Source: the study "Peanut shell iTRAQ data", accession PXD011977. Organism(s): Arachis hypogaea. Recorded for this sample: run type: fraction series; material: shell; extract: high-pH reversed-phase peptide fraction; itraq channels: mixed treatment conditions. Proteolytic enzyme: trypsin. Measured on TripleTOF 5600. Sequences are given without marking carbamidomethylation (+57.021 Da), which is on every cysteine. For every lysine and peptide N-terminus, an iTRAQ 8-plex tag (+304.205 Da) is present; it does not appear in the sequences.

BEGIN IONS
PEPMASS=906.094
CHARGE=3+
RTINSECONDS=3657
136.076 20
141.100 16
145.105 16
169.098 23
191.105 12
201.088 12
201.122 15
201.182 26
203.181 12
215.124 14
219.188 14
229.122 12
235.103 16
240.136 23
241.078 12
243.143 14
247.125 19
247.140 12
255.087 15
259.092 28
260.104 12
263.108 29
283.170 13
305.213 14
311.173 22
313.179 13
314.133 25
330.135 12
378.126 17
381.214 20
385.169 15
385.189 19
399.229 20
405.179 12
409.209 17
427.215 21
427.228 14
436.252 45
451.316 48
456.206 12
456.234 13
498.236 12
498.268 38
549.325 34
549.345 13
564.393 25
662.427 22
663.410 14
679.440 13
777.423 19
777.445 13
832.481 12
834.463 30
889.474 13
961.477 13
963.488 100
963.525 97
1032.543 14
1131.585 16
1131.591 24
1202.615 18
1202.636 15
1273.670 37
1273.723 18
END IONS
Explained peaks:
  247.125 y(2)
  436.252 b(1)
  549.345 b(2)
  662.427 b(3)
  777.445 b(4)
  834.463 b(5)
  963.525 b(6)
  1131.591 b(8)
  1202.636 b(9)
  1273.670 b(10)
  229.122 y(2)-H2O
  378.126 int. DFD
  305.213 tag ion
Likeliest peptide: MLIDGEPAAALEEEATDFDFDL, probability 90%
Modifications: only the fixed ones
Theoretical neutral mass: 2715.2780 Da
Explained intensity: 26%
Bonds covered: 10 of 21
Residues the ladder does not order: P7-A8, L11-F20, D21-L22